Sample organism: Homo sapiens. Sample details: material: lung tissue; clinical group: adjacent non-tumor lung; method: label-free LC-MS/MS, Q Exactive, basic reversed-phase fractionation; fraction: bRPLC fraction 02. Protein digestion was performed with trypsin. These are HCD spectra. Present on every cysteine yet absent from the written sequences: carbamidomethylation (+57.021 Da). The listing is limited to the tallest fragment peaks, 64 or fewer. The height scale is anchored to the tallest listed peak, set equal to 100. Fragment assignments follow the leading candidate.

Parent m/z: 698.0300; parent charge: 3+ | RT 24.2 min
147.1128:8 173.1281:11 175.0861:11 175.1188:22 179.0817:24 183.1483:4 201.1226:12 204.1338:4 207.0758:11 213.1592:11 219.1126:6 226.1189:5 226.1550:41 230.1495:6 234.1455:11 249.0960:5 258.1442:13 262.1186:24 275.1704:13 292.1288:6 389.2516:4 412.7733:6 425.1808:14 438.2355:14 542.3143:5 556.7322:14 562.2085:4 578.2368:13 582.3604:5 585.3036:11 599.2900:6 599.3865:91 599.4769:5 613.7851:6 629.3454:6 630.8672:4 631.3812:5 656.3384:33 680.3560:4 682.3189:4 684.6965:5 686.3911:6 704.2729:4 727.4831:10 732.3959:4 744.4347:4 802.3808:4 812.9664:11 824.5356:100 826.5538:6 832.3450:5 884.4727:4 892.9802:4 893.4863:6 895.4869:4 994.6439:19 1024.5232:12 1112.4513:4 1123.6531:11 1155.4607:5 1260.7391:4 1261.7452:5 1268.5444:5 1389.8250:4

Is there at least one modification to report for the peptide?
Yes, this peptide has carbamylation on the N-terminus.

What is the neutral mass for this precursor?
The calculation (m/z − 1.00728) × 3 returns 2091.068 Da.

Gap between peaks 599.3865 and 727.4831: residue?
With a residue mass of 128.0950, lysine (K) matches the gap of 128.0966.

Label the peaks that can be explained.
{"y1": 175.12, "a1": 179.08, "b1": 207.08, "internal PK": 226.16, "y3": 389.25, "y7++": 412.77, "y14+++": 542.31, "b9++": 578.24, "y5-NH3": 582.36, "y5": 599.39, "y11++": 630.87, "y12-NH3++": 686.39, "b5": 704.27, "y6": 727.48, "y13++": 744.43, "y14++": 812.97, "y7": 824.54, "b6": 832.35, "y15-NH3++": 884.47, "y15++": 892.98, "y15++ 13C": 893.49, "y9": 994.64, "b9": 1155.46, "y11": 1260.74, "y11 13C": 1261.75, "b10": 1268.54}

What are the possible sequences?
(carb)-YTCHVQHEGLPKPLTLR
Assignment confidence: secure
Next best: none